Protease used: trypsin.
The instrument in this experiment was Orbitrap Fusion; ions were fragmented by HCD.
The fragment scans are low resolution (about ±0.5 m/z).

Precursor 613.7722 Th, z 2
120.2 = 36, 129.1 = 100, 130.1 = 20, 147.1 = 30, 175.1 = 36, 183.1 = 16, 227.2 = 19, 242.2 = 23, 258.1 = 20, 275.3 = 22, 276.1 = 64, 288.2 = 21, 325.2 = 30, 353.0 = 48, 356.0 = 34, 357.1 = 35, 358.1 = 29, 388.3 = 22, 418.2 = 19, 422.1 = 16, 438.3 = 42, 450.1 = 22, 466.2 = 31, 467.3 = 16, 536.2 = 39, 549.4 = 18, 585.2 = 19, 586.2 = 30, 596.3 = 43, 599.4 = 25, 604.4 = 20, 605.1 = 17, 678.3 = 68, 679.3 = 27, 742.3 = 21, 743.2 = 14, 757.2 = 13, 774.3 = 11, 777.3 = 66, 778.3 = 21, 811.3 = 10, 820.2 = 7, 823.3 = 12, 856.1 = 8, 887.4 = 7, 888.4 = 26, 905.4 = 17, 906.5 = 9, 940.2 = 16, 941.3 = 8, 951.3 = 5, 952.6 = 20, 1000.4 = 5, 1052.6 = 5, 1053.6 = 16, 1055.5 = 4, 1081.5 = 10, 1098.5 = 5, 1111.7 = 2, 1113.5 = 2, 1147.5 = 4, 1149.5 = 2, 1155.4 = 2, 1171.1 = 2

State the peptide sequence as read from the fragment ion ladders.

A precursor at m/z 613.7722 with charge 2+ means a neutral mass of 1225.530 Da.

For the y series, read from the C-terminus and start from water plus a proton (19.018):
y1 147.1: +128.1 = K/Q
y2 276.1: +129.0 = E
y ion 678.3: +402.2 = a stretch that the mass alone does not identify
y ion 777.3: +99.0 = V
y ion 905.4: +128.1 = K/Q
y ion 1052.6: +147.2 = F
y ion 1155.4: +102.8 = C
The gap from the last y ion to the whole peptide (MH+) is 71.1, which corresponds to A

b series (read from the N-terminus; start 1.007, a proton):
b2 175.1: +174.1 = tentatively A + C, or S + S, order unknown
b4 450.1: +275.0 = tentatively F + K/Q, or K/Q + M(+15.99), order unknown
b ion 951.3: +501.2 = a stretch that the mass alone does not identify
Final b -> MH+ less water: 257.2 = tentatively A + W, or E + K/Q, or R + T, order unknown

Partial sequence: ACF(K/Q)V[gap 402.2]E(K/Q).

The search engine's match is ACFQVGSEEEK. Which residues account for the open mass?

402.2 Da is GSEE, whose residues add up to 402.139.
Peptide mass: 1225.529 Da (calculated).

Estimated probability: 99%
Labelled peaks:
- y1, 147.1
- y2, 276.1
- y6, 678.3
- y7, 777.3
- y8, 905.4
- y9, 1052.6
- y10, 1155.4
- b2, 175.1
- b4, 450.1
- b9, 951.3
- y1-H2O, 129.1
- y2-H2O, 258.1
- y8-H2O, 887.4
- y8-NH3, 888.4
- a4, 422.1
- F immonium, 120.2
- y6 isotope, 679.3
- y7 isotope, 778.3
- y8 isotope, 906.5